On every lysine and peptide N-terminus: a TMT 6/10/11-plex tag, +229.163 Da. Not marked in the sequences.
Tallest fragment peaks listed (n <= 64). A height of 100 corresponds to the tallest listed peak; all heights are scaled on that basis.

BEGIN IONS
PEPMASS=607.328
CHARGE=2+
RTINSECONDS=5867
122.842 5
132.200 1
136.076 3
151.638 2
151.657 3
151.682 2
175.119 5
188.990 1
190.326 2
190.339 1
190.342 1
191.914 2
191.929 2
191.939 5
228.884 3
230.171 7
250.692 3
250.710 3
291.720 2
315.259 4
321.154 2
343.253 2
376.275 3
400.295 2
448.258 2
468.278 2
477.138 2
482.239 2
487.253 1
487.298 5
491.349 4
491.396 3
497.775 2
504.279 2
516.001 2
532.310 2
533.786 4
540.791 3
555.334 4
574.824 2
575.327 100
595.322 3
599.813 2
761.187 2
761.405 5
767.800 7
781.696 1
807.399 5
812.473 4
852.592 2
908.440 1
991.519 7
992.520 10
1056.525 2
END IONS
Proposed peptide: LM(ox)EIGSYR (confidence 90%)
Matched intensity: 55% | Measured neutral mass: 1212.641 Da
Matched peaks: y1 (175.119) | y4 (482.239) | y5 (595.322) | b1 (343.253) | y2-17 (321.154) | y7-64 (807.399) | b3-64 (555.334) | b6-64 (812.473) | a1 (315.259) | p-64(2+) (575.327) | imm Y (136.076) | intact tag (230.171)

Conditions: The sample material stems from Lacticaseibacillus rhamnosus. Recorded for this sample: strain: BS-Pro-8 (KCTC 15876BP); material: bacterial vesicles (extracellular vesicles and cell-derived vesicles, pooled); method: TMT 6-plex, nano-LC C18, Orbitrap Exploris 480; tmt channels: extracellular vesicles and cell-derived vesicles. Enzymatic digestion was performed using trypsin. The method of fragmentation was HCD.